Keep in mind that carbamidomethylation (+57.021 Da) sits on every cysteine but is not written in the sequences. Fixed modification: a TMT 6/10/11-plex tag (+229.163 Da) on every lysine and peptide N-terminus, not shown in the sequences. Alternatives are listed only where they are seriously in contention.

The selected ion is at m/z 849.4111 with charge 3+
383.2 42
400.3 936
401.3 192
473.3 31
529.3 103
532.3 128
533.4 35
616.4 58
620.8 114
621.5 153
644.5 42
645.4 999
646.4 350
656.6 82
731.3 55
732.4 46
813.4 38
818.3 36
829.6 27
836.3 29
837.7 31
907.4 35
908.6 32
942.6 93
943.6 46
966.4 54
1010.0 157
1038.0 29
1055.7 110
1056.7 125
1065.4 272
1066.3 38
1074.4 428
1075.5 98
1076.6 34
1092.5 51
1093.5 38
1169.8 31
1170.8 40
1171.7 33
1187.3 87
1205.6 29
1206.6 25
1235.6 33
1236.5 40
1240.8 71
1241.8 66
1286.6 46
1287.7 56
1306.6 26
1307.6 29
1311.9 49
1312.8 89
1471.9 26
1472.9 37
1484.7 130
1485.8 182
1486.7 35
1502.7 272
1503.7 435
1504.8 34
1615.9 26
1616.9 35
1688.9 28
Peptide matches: {"CAAIPSLLNAACSEQDSEPGAR": 0.99}
Modifications: only the fixed ones | Molecular formula: C101[13C]4H173N30[15N]O38S2 | Mass error: +0.4 ppm | Matched intensity: 63% | Backbone bonds with an ion: 13 of 21
Peak assignments:
400.3	y(4)+
529.3	y(5)+
616.4	y(6)+
731.3	y(7)+
1075.5	y(10)+
1235.6	y(11)+
1306.6	y(12)+
532.3	b(3)+
645.4	b(4)+
829.6	b(6)+
942.6	b(7)+
1055.7	b(8)+
1169.8	b(9)+
1240.8	b(10)+
620.8	b(10)++
1311.9	b(11)+
656.6	b(11)++
1471.9	b(12)+
1074.4	b(18)++
383.2	y(4)-NH3+
1065.4	b(18)-H2O++ or b(18)-NH3++
401.3	y(4)+ isotope
533.4	b(3)+ isotope
646.4	b(4)+ isotope
943.6	b(7)+ isotope
1076.6	y(10)+ isotope
1241.8	b(10)+ isotope

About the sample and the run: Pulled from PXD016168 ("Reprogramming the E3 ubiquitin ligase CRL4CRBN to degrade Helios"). The sample under study is from Homo sapiens. Recorded for this sample: run type: fraction series; strain: Jurkat; material: cells; health: T-cell acute lymphoblastic leukemia cell line; time: 4 hours; tmt channels: vehicle (DMSO) x3, ALV1 1 µM, ALV2 1 µM; fraction: 12. Protein digestion was performed with trypsin. Fragmentation: CID; instrument: Orbitrap Fusion Lumos. Low-resolution MS/MS; allow 0.5 m/z on fragment masses.